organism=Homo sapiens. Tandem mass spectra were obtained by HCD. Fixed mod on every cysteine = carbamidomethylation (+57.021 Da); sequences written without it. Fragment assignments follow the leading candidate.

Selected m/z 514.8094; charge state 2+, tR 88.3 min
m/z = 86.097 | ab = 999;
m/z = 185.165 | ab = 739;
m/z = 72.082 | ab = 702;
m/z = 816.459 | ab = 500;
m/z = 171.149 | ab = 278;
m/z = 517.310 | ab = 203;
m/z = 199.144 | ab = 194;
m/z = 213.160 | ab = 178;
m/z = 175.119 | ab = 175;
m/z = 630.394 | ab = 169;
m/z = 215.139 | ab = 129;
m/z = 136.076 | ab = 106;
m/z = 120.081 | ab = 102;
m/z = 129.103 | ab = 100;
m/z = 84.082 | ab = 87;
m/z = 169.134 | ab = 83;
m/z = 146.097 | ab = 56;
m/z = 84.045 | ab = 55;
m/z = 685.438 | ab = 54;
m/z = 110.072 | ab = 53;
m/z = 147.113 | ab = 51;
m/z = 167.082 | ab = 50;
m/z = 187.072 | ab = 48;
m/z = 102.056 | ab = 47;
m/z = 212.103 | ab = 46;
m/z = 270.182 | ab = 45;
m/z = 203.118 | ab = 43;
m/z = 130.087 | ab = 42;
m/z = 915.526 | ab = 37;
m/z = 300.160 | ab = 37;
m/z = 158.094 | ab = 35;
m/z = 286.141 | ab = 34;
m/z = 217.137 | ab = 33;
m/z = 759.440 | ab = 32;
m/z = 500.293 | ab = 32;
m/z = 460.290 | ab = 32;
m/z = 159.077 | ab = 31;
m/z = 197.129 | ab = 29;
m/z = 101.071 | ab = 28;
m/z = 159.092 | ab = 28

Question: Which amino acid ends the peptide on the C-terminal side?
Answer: R (arginine).

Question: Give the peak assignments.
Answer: {"y1": 175.12, "y4": 460.29, "y5": 517.31, "y6": 630.39, "y7": 759.44, "y8": 816.46, "y9": 915.53, "b2": 213.16, "b3": 270.18, "y1-NH3": 158.09, "a2": 185.17, "int(GT)": 159.08, "int(GE)": 187.07, "int(VGE)": 286.14, "imm. V": 72.08, "imm. E-H2O": 84.05, "imm. L/I": 86.10, "imm. E": 102.06}

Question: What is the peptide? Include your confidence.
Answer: LVGELGTALR
Est. probability: 0.99

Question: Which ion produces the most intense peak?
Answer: Peak m/z 86.097 -> imm. L/I: the immonium ion of leucine or isoleucine.

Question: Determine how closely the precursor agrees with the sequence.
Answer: We calculate m/z 514.8086, so the error is +1.6 ppm.

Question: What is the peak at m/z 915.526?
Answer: Ion y9 is the peak at m/z 915.526: the last 9 residues (VGELGTALR), charge 1+.